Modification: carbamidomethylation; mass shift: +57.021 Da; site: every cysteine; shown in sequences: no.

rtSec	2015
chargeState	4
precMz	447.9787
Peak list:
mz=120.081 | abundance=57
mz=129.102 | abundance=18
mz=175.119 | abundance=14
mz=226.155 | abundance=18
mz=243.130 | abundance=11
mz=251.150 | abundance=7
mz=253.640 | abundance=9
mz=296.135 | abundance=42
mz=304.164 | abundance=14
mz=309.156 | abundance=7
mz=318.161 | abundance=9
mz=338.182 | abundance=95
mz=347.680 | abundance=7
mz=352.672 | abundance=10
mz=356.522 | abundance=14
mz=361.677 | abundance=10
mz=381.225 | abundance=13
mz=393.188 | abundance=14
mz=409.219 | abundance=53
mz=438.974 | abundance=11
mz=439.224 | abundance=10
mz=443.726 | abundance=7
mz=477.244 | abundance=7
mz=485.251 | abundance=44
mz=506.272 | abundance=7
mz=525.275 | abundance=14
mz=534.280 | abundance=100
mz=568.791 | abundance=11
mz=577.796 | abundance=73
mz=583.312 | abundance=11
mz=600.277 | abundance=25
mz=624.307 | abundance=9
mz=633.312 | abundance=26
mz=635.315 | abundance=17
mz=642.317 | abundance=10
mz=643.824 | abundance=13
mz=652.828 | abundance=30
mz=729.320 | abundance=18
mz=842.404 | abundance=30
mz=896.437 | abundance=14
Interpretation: GTHLPESPKLEDFYR (confidence 99%)
Molecular formula: C81H121N21O25
Theoretical neutral mass: 1787.8842 Da
Explained intensity: 89%
Backbone bonds with an ion: 11 of 14
Fragment assignments: 175.119: y1, 338.182: y2, 485.251: y3, 243.130: y3^2, 600.277: y4, 729.320: y5, 842.404: y6, 534.280: y8^2, 356.522: y8^3, 577.796: y9^2, 642.317: y10^2, 296.135: b3, 409.219: b4, 506.272: b5, 253.640: b5^2, 635.315: b6, 318.161: b6^2, 361.677: b7^2, 652.828: b12^2, 477.244: y7-17^2, 525.275: y8-18^2, 568.791: y9-18^2, 633.312: y10-18^2, 309.156: b6-18^2, 352.672: b7-18^2, 643.824: b12-18^2, 381.225: a4, 443.726: precursor-17^4, 226.155: int(PK), 251.150: int(HL), 583.312: int(PKLED), 120.081: F immonium

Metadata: Sample details: run type: standard. Note that fragmentation was by HCD. Origin: chemical peptide synthesis.